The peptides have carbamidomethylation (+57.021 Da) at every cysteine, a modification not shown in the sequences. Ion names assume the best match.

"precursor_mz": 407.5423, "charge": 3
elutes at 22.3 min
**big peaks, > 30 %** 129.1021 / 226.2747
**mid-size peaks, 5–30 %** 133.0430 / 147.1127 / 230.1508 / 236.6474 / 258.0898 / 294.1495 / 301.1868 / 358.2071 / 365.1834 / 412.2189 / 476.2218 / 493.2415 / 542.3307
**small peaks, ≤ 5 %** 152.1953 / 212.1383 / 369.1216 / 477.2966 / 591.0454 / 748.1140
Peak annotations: y1 147.11 | y2 294.15 | y3 365.18 | y4 493.24 | b2 230.15 | b3 358.21 | y1-H2O 129.10 | y3-CH4SO 301.19 | y4-NH3 476.22 | y5-CH4SO 542.33 | b2-H2O 212.14 | Imm-C(cam) 133.04
Proposed sequence: TKQPCLQAM[+15.9949]K (99%)
Elemental formula: C50H89N15O16S2; Monoisotopic mass: 1219.6053 Da; Bonds covered: 6 of 9; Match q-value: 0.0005; Neutral mass: 1219.605 Da; Residues whose order the peaks leave open: T1-K2, P4-L6

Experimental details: Species listed for the study: Synechocystis sp. PCC 6803 and Chlamydomonas reinhardtii. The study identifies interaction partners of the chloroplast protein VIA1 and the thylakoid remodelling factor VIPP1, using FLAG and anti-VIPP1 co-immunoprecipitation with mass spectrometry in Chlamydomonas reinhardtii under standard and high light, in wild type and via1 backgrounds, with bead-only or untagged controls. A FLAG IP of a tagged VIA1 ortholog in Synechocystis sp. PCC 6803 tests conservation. Sample conditions: extract: co-immunoprecipitation eluate, in-gel trypsin digest. Digestion protease: trypsin. The method of fragmentation was HCD.